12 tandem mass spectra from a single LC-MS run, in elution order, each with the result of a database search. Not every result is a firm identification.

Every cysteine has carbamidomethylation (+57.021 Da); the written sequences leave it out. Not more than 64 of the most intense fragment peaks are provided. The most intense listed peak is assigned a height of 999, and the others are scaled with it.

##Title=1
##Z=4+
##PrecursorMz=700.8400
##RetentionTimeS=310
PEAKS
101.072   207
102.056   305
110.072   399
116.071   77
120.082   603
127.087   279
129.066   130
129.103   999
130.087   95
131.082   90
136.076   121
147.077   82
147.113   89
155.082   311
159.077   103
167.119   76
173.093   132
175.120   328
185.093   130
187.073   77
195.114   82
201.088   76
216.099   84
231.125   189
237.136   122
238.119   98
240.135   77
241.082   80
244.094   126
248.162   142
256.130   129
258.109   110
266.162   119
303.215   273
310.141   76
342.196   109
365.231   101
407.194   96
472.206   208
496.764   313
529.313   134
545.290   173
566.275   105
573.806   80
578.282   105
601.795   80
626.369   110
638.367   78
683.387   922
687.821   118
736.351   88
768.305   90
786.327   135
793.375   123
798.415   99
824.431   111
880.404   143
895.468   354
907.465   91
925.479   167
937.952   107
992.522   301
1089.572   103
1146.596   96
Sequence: KHVTTAEGTPGTTDQEGPPPDGPPEKR selected as M+1 [50%]; alternatively KHVTTAEGTPGTTDQ(deam)EGPPPDGPPEKR [40%]
Marked peaks, assuming the first: 683.39 is y6, 110.07 is imm. H, 895.47 is y8, 175.12 is y1, 496.76 is y9^2, 155.08 is internal PG, 102.06 is imm. E, 992.52 is y9, 127.09 is internal PG-28, 303.22 is y2, 472.21 is internal PGTTD, 101.07 is imm. Q, 545.29 is y10^2, 925.48 is b9, 529.31 is y4, 173.09 is internal TA, 256.13 is internal GTP, 244.09 is internal DQ, 237.14 is internal HV, 266.16 is b2, 824.43 is b8, 626.37 is y5, 258.11 is internal QE, 342.20 is y6^2, 937.95 is y18^2, 159.08 is internal GT, 1089.57 is y10, 365.23 is b3, 798.42 is y7, 238.12 is internal GTP-18, 407.19 is internal PPPD, 1146.60 is y11, 907.47 is b9-18, 131.08 is internal GT-28, 216.10 is internal DQ-28, 195.11 is internal PP, 573.81 is y11^2, 638.37 is b6, 187.07 is internal EG, 201.09 is internal AE, 310.14 is internal PPD, 167.12 is internal PP-28

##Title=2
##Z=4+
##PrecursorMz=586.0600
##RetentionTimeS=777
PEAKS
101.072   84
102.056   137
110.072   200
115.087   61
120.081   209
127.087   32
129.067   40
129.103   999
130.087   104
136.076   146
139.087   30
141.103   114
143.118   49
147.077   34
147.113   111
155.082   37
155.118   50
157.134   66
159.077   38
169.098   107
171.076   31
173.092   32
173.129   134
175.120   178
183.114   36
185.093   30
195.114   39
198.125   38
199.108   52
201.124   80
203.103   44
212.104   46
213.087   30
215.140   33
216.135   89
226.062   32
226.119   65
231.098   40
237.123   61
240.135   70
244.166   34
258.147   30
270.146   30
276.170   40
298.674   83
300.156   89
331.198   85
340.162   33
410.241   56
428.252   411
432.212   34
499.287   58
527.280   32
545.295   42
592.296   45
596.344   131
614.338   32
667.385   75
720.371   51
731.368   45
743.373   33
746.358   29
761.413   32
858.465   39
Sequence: LSSKEPNQKDDGVFKAPAPPSK selected as M+1 [85%]
Explained intensity: 58%
Marked peaks: 129.10 is y1-18, 428.25 is y4, 120.08 is imm. F, 102.06 is imm. E, 173.13 is a2, 596.34 is y6, 147.11 is y1, 130.09 is y1-17, 216.14 is y2-18, 331.20 is y3, 101.07 is imm. Q, 298.67 is y6^2, 201.12 is b2, 667.39 is y7, 240.14 is internal APA, 499.29 is y5, 410.24 is y4-18, 545.30 is b5, 183.11 is b2-18, 432.21 is internal SSKE, 340.16 is internal PNQ, 527.28 is b5-18, 270.15 is b3-18

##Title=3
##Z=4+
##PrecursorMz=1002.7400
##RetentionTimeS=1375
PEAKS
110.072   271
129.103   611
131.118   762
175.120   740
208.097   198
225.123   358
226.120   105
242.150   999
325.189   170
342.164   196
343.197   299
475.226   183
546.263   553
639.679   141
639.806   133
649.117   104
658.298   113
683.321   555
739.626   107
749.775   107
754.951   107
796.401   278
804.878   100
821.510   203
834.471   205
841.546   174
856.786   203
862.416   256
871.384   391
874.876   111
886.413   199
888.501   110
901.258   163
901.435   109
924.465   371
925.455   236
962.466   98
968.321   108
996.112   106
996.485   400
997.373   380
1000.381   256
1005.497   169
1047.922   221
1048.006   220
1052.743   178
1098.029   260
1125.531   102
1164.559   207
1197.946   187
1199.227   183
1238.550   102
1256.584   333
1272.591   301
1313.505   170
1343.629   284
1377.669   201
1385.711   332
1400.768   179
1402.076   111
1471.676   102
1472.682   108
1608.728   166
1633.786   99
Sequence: LQTASDESYKDPTNIQSKHQKHQAFEAELHANADR [90%]
Precursor error: +3.8 ppm
Explained intensity: 46%
Marked peaks: 242.15 is b2, 175.12 is y1, 683.32 is y6, 546.26 is y5, 996.49 is y9, 225.12 is b2-17, 1385.71 is y24^2, 1272.59 is y11, 343.20 is b3, 1343.63 is y12, 796.40 is y7, 110.07 is imm. H, 925.46 is y8, 1164.56 is y20-17^2, 342.16 is y6^2, 475.23 is y4, 325.19 is b3-18, 1608.73 is y14, 1472.68 is y13 isotope, 1125.53 is y10, 1238.55 is b11, 1471.68 is y13, 804.88 is y14^2, 962.47 is y25^3

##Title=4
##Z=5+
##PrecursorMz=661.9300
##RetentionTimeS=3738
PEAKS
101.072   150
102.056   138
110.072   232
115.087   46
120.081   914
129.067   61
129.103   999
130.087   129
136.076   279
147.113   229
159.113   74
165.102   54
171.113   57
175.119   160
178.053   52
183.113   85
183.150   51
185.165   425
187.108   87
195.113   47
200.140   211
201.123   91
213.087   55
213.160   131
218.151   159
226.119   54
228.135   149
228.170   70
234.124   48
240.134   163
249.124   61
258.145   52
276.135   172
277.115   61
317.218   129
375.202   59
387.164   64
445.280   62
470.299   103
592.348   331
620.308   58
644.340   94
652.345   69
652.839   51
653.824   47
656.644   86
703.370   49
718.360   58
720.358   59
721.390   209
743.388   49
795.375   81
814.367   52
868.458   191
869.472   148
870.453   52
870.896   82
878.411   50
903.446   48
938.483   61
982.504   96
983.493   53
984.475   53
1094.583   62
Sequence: IVKEPTSHDNKDICKSDAGNLNFEFQVAK selected as M+1 [40%]; alternatively IVKEPTSHDNKDICKSDAGN(deam)LNFEFQVAK [30%]; alternatively IVKEPTSHDNKDICKSDAGNLN(deam)FEFQVAK [10%]; alternatively IVKEPTSHDN(deam)KDICKSDAGNLNFEFQVAK [5%]
Marked peaks, assuming the first: 129.10 is y1-18, 120.08 is imm. F, 185.17 is a2, 592.35 is y5, 110.07 is imm. H, 147.11 is y1, 200.14 is y2-18, 721.39 is y6, 868.46 is y7, 276.14 is internal FQ, 240.13 is internal KE-18, 218.15 is y2, 101.07 is imm. Q, 228.14 is internal NL, 102.06 is imm. E, 213.16 is b2, 317.22 is y3, 130.09 is y1-17, 470.30 is b4, 982.50 is y8, 201.12 is y2-17, 159.11 is y3^2, 228.17 is internal VK, 445.28 is y4, 129.07 is internal AG, 375.20 is internal LNF, 171.11 is internal VA, 984.48 is b17^2, 258.15 is internal KE, 703.37 is y6-18

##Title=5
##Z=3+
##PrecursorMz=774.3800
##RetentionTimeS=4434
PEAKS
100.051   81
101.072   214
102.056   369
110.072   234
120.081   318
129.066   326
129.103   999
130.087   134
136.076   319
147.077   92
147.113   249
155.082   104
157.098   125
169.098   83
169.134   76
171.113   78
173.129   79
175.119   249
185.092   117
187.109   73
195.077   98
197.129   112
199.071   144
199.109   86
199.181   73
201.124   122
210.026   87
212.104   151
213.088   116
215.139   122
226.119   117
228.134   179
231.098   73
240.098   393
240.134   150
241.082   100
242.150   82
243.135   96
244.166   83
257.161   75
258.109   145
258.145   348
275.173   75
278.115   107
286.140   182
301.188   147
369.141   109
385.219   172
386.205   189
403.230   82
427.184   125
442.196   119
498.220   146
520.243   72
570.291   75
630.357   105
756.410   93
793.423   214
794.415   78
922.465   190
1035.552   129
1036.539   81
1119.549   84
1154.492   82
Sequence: EQESEKPSQELLEYNIQQK selected as M+1 [90%]
Explained intensity: 49%
Marked peaks: 129.10 is y1-18, 240.10 is b2-18, 102.06 is a1, 258.15 is y2-17, 136.08 is imm. Y, 147.11 is y1, 101.07 is imm. Q, 793.42 is y6, 922.47 is y7, 386.21 is y3-17, 385.22 is y3-18, 258.11 is b2, 130.09 is y1-17, 1035.55 is y8, 442.20 is internal PSQE, 369.14 is b3-18, 630.36 is y5, 241.08 is b2-17, 403.23 is y3, 1154.49 is b10-18, 275.17 is y2, 257.16 is y2-18, 520.24 is internal LEYN

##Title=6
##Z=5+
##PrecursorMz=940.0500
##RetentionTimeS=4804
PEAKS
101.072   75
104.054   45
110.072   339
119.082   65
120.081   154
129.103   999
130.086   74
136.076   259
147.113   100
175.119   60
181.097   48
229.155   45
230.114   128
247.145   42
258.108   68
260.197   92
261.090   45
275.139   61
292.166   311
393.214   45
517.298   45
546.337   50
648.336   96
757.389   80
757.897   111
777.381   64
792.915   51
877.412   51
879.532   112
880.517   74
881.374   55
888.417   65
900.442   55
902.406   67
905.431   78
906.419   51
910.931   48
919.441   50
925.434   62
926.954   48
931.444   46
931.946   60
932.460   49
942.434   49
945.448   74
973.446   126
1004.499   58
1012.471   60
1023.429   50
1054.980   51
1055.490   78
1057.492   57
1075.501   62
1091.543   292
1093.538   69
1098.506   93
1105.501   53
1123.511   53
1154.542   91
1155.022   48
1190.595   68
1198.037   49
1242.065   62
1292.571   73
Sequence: YKTQYEELKAQQDKVMETSAQSSGDHQEQHVSVQEMQELK selected as M+1 [80%]
Marked peaks: 129.10 is y1-18, 110.07 is imm. H, 292.17 is b2, 1091.54 is y9, 136.08 is imm. Y, 230.11 is internal TQ, 147.11 is y1, 648.34 is y5, 1098.51 is y19^2, 260.20 is y2, 1055.49 is b8, 905.43 is y7, 101.07 is imm. Q, 130.09 is y1-17, 1190.60 is y10, 258.11 is internal QE, 888.42 is y7-17, 777.38 is y6, 925.43 is y15^2, 275.14 is b2-17, 1004.50 is y8, 1123.51 is b29^3, 1054.98 is y18^2, 942.43 is b7, 1198.04 is y21^2, 517.30 is y4, 104.05 is imm. M, 393.21 is b3, 261.09 is internal ME

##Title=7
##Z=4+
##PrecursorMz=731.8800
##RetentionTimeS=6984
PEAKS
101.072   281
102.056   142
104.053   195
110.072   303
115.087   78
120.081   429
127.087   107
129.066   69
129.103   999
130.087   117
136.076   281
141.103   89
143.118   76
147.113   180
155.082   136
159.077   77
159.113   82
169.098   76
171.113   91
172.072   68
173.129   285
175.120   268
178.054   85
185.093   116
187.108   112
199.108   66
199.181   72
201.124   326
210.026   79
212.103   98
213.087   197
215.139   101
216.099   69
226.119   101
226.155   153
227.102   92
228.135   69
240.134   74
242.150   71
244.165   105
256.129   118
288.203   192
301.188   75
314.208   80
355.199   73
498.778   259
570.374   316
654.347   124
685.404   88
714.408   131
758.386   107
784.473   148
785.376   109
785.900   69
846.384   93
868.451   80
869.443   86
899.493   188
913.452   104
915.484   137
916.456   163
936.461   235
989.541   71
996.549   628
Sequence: MKGNVDISAPKIEGEMQVPDVDIRGPK selected as M+1 [85%]
Explained intensity: 45%
Marked peaks: 129.10 is y1-18, 996.55 is y9, 570.37 is y5, 101.07 is imm. Q, 498.78 is y9^2, 104.05 is imm. M, 899.49 is y8, 147.11 is y1, 916.46 is b9, 226.16 is y2-18, 784.47 is y7, 102.06 is imm. E, 654.35 is internal PKIEGE, 256.13 is internal SAP, 130.09 is y1-17, 785.38 is b22^3, 758.39 is b7, 244.17 is y2, 685.40 is y6, 301.19 is y3

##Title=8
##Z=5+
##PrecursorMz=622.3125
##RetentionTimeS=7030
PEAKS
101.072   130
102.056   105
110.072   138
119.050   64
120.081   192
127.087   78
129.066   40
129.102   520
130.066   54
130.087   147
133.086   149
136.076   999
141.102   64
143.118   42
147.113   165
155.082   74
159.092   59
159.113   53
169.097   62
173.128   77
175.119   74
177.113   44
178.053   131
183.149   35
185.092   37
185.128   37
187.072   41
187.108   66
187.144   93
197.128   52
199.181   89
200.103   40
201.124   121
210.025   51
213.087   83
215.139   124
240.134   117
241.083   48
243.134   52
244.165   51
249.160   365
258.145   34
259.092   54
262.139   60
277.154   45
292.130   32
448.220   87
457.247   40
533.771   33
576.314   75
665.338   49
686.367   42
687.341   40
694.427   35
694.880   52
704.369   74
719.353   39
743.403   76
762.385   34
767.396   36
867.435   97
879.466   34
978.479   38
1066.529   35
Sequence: YIEERLHTLEEEKEELAQYQKWDK [90%]
Precursor error: +0.4 ppm
Explained intensity: 65%
Marked peaks: 136.08 is imm. Y, 129.10 is y1-18, 249.16 is a2, 147.11 is y1, 130.09 is y1-17, 110.07 is imm. H, 101.07 is imm. Q, 215.14 is internal TL, 240.13 is internal EK-18, 102.06 is imm. E, 867.44 is y6, 187.14 is internal TL-28, 448.22 is y3, 576.31 is y4, 704.37 is y5, 262.14 is y2, 159.09 is imm. W, 259.09 is internal EE, 197.13 is internal TL-18, 243.13 is internal IE, 241.08 is internal EE-18, 277.15 is b2, 686.37 is y5-18, 200.10 is internal AQ, 687.34 is y5-17, 719.35 is y11^2, 185.13 is internal LA, 1066.53 is y8, 258.15 is internal EK, 533.77 is y8^2, 292.13 is internal QY

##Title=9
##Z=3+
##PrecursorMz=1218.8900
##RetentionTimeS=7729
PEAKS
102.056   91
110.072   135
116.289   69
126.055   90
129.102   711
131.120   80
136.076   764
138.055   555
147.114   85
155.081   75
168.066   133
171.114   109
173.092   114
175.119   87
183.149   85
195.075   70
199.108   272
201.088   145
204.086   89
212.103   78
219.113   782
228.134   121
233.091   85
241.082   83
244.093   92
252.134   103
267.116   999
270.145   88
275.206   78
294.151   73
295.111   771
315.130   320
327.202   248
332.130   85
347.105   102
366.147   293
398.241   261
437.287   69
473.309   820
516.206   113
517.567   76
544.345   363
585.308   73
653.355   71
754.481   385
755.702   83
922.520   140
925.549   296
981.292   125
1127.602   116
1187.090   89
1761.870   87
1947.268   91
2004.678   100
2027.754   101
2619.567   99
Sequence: YMAENPTAGVVQEEEEDNLEYDSDGNPIAPTKK selected as M+1 [90%]
Explained intensity: 68%
Marked peaks: 267.12 is a2, 473.31 is y4, 295.11 is b2, 136.08 is imm. Y, 129.10 is y1-18, 754.48 is y7, 544.35 is y5, 315.13 is internal AEN, 925.55 is y9, 366.15 is b3, 199.11 is internal PT, 398.24 is internal APTK, 327.20 is internal VVQ, 201.09 is internal AE, 228.13 is internal VQ, 1127.60 is y11, 173.09 is internal TA, 171.11 is internal PT-28, 252.13 is internal PTA-18, 244.09 is internal EN, 102.06 is imm. E, 270.15 is internal PTA, 1761.87 is y16, 332.13 is internal MAE, 147.11 is y1, 275.21 is y2, 212.10 is internal NP, 155.08 is internal TA-18

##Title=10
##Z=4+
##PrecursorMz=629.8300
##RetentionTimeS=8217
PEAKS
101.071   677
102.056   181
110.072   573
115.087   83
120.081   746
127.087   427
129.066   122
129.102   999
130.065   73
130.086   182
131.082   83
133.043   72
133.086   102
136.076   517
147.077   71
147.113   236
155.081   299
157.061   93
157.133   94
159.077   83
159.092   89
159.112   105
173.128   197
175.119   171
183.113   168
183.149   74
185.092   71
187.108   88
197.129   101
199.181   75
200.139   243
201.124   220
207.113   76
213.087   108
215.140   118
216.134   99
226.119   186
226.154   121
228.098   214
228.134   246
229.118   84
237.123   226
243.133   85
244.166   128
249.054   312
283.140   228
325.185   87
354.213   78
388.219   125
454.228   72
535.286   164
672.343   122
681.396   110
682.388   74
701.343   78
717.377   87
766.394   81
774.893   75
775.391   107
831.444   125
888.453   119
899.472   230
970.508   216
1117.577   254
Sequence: GPQVSSALNLDTSKFAGGLHFSGPK selected as M+1 [90%]
Explained intensity: 55%
Marked peaks: 129.10 is y1-18, 120.08 is imm. F, 101.07 is imm. Q, 110.07 is imm. H, 127.09 is a2, 155.08 is b2, 1117.58 is y11, 228.13 is internal GGL, 147.11 is y1, 899.47 is y9, 283.14 is b3, 970.51 is y10, 130.09 is y1-17, 535.29 is y5, 244.17 is y2, 388.22 is y4, 672.34 is y6, 226.15 is y2-18, 888.45 is y17^2, 775.39 is y15^2 isotope, 717.38 is y14^2, 325.19 is internal PQV, 774.89 is y15^2

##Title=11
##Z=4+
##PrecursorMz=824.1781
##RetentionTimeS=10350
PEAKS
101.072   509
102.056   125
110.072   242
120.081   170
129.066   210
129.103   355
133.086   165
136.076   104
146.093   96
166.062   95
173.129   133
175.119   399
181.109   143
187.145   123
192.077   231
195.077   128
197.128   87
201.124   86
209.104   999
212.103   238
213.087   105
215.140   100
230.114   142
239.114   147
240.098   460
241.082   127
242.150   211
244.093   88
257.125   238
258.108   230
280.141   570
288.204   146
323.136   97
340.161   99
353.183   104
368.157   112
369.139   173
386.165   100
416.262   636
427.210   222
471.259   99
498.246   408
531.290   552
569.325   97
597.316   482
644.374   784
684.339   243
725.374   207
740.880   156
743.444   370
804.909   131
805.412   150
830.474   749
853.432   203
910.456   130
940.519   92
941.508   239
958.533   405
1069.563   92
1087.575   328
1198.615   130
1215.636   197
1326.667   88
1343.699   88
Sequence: AHAFAVQQKEQELQQTLQQEQSVLDQLR [99%]
Precursor error: +1.0 ppm
Explained intensity: 83%
Marked peaks: 209.10 is b2, 644.37 is y5, 830.47 is y7, 416.26 is y3, 280.14 is b3, 531.29 is y4, 101.07 is imm. Q, 597.32 is b6, 240.10 is internal EQ-18, 498.25 is b5, 958.53 is y8, 175.12 is y1, 743.44 is y6, 1087.58 is y9, 684.34 is b12^2, 110.07 is imm. H, 941.51 is y8-17, 257.13 is internal QQ, 212.10 is internal QT-18, 258.11 is internal EQ, 427.21 is b4, 242.15 is internal LQ, 725.37 is b7, 853.43 is b8, 1215.64 is y10, 120.08 is imm. F, 740.88 is b13^2, 805.41 is b14^2 isotope, 288.20 is y2, 181.11 is a2, 230.11 is internal QT, 804.91 is b14^2, 1198.62 is y10-17, 910.46 is b16-18^2, 102.06 is imm. E, 187.15 is internal TL-28, 368.16 is internal QQE-18, 215.14 is internal TL, 386.17 is internal QQE, 471.26 is y8-17^2, 940.52 is y8-18, 1069.56 is y9-18, 1326.67 is y11-17, 1343.70 is y11, 244.09 is internal DQ, 197.13 is internal TL-18

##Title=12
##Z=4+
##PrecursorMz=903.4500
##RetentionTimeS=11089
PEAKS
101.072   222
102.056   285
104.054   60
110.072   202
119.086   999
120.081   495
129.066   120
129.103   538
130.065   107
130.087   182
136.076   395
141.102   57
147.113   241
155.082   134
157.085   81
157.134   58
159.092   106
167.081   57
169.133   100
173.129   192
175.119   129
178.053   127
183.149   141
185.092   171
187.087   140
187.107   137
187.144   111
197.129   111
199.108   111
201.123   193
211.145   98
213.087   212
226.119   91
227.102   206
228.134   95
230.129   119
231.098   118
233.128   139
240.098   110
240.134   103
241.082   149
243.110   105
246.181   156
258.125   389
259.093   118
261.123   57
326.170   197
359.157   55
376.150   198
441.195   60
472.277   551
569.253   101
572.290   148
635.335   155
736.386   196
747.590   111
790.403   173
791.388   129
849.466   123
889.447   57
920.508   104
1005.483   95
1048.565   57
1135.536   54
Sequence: AWVN(deam)QLETQTGEASKLPYDVTTEQALTYPEVK [45%]; alternatively AWVNQ(deam)LETQTGEASKLPYDVTTEQALTYPEVK [20%]; alternatively AWVNQLETQ(deam)TGEASKLPYDVTTEQALTYPEVK [20%]
Marked peaks, assuming the first: 472.28 is y4, 129.10 is y1-18, 136.08 is imm. Y, 258.13 is b2, 102.06 is imm. E, 147.11 is y1, 101.07 is imm. Q, 376.15 is internal PYD, 326.17 is internal PEV, 736.39 is y6, 130.09 is y1-17, 246.18 is y2, 635.34 is y5, 849.47 is y7, 230.13 is a2, 159.09 is imm. W, 920.51 is y8, 1048.57 is y9, 359.16 is internal ETQ

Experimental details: Sample source (organism): Homo sapiens. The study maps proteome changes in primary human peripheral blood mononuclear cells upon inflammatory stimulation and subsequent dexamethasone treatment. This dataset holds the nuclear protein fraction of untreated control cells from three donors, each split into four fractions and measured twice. Sample details: material: peripheral blood mononuclear cells; treatment: untreated control; extract: nuclear proteins; method: Q Exactive LC-MS/MS. Protein cleavage by trypsin. Fragmentation | HCD.